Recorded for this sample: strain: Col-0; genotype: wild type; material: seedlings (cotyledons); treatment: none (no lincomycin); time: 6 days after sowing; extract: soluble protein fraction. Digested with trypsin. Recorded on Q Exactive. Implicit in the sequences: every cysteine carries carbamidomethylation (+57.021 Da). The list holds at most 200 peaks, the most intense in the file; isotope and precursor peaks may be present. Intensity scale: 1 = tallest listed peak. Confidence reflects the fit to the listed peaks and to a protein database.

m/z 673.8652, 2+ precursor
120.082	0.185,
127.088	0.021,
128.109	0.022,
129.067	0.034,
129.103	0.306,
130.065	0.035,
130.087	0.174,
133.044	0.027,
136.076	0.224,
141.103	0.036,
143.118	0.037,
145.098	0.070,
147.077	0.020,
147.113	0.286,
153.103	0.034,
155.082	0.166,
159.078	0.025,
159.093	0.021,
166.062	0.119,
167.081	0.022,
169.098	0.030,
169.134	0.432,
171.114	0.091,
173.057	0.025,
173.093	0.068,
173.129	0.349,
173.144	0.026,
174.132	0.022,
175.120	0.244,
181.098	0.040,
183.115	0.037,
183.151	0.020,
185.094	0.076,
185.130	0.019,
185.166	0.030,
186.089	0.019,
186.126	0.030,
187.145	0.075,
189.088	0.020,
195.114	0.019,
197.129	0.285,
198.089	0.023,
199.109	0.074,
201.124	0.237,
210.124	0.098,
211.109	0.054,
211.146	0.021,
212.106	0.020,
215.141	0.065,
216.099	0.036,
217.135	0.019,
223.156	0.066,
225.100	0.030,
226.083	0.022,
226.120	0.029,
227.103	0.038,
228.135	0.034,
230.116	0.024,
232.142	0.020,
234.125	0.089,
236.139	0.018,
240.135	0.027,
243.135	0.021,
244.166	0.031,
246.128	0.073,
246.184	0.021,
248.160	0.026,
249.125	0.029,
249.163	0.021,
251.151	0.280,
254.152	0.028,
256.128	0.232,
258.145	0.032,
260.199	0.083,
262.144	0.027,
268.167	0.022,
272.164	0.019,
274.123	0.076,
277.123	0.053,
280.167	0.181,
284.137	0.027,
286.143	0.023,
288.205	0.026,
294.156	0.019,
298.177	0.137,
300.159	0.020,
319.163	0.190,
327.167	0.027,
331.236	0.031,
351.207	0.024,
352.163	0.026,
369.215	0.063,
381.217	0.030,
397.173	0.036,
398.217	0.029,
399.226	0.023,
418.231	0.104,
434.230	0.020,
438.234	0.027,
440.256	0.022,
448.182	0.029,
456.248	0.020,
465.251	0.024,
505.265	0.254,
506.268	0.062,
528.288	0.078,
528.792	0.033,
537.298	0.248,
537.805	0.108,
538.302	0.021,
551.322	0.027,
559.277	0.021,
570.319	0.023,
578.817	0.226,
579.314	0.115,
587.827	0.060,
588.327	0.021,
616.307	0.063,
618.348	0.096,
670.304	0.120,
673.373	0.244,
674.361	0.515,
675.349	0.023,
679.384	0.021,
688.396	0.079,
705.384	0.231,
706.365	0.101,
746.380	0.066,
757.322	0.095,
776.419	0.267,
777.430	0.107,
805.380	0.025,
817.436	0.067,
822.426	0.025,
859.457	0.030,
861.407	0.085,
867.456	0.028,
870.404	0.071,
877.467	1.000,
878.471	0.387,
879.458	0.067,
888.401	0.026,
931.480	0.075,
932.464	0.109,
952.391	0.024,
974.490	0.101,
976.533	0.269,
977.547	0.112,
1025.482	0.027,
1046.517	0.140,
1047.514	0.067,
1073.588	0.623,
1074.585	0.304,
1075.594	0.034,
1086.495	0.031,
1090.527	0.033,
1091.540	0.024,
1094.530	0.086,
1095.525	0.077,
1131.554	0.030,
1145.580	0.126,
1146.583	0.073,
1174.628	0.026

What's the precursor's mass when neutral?
By the relation M = (m/z − 1.00728) × 2, M is 1345.716 Da.

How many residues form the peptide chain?
A total of 14 residues.

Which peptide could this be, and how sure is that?
#1 ATTPVTASISVGDK: 99%

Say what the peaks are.
877.467: y9; 1073.588: y11; 169.134: int PV-CO; 878.471: y9 isotope; 173.129: int VT-CO; 129.103: y1-H2O; 1074.585: y11 isotope; 147.113: y1; 197.129: int PV; 976.533: y10; 776.419: y8; 505.265: y5; 537.298: y11++; 201.124: int VT; 256.128: b3-H2O; 705.384: y7; 578.817: y12-H2O++; 319.163: y3; 280.167: int TPV-H2O; 130.087: y1-NH3; 155.082: b2-H2O; 298.177: int TPV; 579.314: y12-H2O++ isotope; 418.231: y4; 618.348: y6; 171.114: int TP-CO; 528.288: y11-H2O++; 199.109: int TP; 145.098: a2; 173.093: b2; 369.215: int PVTA; 506.268: y5 isotope; 587.827: y12++; 181.098: int TP-H2O; 183.115: int VT-H2O; 1075.594: y11 2nd isotope; 528.792: y11-H2O++ isotope; 859.457: y9-H2O; 254.152: int VTA-H2O; 262.144: y2; 1174.628: y12; 159.078: int AS; 173.057: int GD; 399.226: int TTPV; 174.132: int VT-CO isotope; 588.327: y12++ isotope; 300.159: int TTP; 456.248: int PVTAS; 272.164: int VTA

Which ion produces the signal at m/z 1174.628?
m/z 1174.628 is due to y12, that is, the last 12 residues (TPVTASISVGDK), charge 1+.

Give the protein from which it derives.
Peroxiredoxin-2E, chloroplastic (PRXIIE, Q949U7), residues 65 to 78.